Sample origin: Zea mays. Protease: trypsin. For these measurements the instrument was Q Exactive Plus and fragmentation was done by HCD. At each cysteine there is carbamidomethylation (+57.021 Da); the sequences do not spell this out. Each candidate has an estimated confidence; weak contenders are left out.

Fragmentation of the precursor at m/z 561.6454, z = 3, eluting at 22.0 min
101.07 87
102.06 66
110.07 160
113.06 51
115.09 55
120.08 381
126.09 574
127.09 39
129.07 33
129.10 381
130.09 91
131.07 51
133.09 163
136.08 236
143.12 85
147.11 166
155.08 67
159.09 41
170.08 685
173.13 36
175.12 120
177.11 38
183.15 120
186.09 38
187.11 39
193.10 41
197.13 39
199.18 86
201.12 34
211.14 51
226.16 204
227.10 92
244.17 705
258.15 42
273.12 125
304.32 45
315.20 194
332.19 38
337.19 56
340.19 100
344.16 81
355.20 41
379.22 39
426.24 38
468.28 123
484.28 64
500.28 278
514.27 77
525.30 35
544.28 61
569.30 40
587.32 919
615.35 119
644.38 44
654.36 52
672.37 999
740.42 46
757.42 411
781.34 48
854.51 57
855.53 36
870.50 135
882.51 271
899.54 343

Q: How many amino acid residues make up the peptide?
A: 15 amino acid residues.

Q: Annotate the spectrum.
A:
* 147.11 = y1 +K
* 244.17 = y2 +P
* 315.20 = y3 +A
* 500.28 = y5 +GQ
* 587.32 = y6 +S
* 226.16 = b2 +KP
* 355.20 = b3 +E
* 468.28 = b4 +L
* 615.35 = b5 +F
* 672.37 = b6 +G
* 882.51 = b8 +PL
* 129.10 = y1-H2O
* 130.09 = y1-NH3
* 426.24 = y4-NH3
* 569.30 = y6-H2O
* 337.19 = b3-H2O
* 654.36 = b6-H2O
* 644.38 = a6
* 854.51 = a8
* 127.09 = internal-GP-CO
* 155.08 = internal-GP
* 183.15 = internal-PL-CO
* 186.09 = internal-GQ
* 211.14 = internal-PL
* 227.10 = internal-PE
* 273.12 = internal-SGQ
* 340.19 = internal-PEL
* 344.16 = internal-SGQA
* 544.28 = internal-PELFG
* 101.07 = imm. Q
* 102.06 = imm. E
* 120.08 = imm. F
* 855.53 = a8 13C

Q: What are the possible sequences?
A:
* KPELFGPLK[Malonyl]SGQAPK (prob. 0.99)

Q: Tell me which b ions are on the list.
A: b2, b3, b4, b5, b6 and b8.